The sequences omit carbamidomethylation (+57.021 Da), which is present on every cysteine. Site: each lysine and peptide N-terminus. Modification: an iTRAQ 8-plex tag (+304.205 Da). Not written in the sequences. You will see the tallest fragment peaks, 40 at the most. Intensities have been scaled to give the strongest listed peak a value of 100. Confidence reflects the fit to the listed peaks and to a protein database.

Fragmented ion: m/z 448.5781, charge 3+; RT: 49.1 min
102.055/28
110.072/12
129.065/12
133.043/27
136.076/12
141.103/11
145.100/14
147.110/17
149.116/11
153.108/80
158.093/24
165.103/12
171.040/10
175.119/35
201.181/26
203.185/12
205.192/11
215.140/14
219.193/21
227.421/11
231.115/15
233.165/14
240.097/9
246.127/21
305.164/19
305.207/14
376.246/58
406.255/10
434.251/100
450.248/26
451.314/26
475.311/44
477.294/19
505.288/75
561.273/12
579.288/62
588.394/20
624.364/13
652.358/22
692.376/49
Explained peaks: y1 = 175.119 | y3 = 450.248 | y4 = 579.288 | y5 = 692.376 | b1 = 434.251 | b2 = 505.288 | b3 = 652.358 | y1-NH3 = 158.093 | y2-NH3 = 305.164 | y4-H2O = 561.273 | a1 = 406.255 | a2 = 477.294 | a3 = 624.364 | immonium E = 102.055
Best match: EAFLEQFR (confidence 0.99)
Mods: only the fixed ones
Formula: C55[13C]7H94N15[15N]O17
Theoretical neutral mass: 1342.7188 Da
Precursor error: -4.7 ppm
Explained intensity: 48%
Precursor neutral mass: 1342.712 Da
Residues whose order the peaks leave open: Q6-F7

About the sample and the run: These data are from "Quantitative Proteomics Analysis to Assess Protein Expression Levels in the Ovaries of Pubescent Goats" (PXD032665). Species sampled: Capra hircus. The sample: strain: Anhui white goat; material: ovary; itraq mix: prepubertal and pubertal ovaries. Digestion was done with trypsin. Run on Q Exactive HF.